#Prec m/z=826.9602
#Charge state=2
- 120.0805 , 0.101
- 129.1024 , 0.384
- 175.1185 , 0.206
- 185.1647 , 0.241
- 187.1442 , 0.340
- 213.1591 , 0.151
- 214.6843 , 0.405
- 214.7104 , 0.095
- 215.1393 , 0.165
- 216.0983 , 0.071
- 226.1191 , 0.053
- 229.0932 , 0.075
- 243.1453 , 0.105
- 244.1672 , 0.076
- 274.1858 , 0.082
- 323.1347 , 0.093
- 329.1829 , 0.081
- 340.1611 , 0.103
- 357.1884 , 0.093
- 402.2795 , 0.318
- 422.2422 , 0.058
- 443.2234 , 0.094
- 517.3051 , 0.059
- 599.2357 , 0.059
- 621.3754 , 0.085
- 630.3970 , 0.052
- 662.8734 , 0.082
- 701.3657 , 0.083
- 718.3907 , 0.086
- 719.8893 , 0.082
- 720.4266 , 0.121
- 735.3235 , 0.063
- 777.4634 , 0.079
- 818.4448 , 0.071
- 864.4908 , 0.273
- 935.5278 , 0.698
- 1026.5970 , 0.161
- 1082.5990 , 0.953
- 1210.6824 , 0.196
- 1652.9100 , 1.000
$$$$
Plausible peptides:
* TLNNKFASFIDKVR (prob. 99%)
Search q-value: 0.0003; Precursor neutral mass: 1651.906 Da
Annotation: F immonium (120.0805) | y1 (175.1185) | a2 (187.1442) | b2 (215.1393) | int NN (229.0932) | int NK (243.1453) | y2 (274.1858) | b3 (329.1829) | int NNK (357.1884) | y3 (402.2795) | b4 (443.2234) | y4 (517.3051) | y5 (630.3970) | y11^2 (662.8734) | b6-NH3 (701.3657) | b6 (718.3907) | y12^2 (719.8893) | y6 (777.4634) | precursor-NH3^2 (818.4448) | y7 (864.4908) | y8 (935.5278) | y9 (1082.5990) | y10 (1210.6824) | precursor (1652.9100)

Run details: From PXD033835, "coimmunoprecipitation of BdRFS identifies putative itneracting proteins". The sample derives from Brachypodium distachyon. The sample: material: leaf; health: healthy; extract: co-immunoprecipitation eluate, in-gel trypsin digest. The digest was prepared with trypsin. Measurements were performed with Q Exactive HF as the instrument. Fragment peaks have been charge-reduced to 1+ wherever their charge could be determined.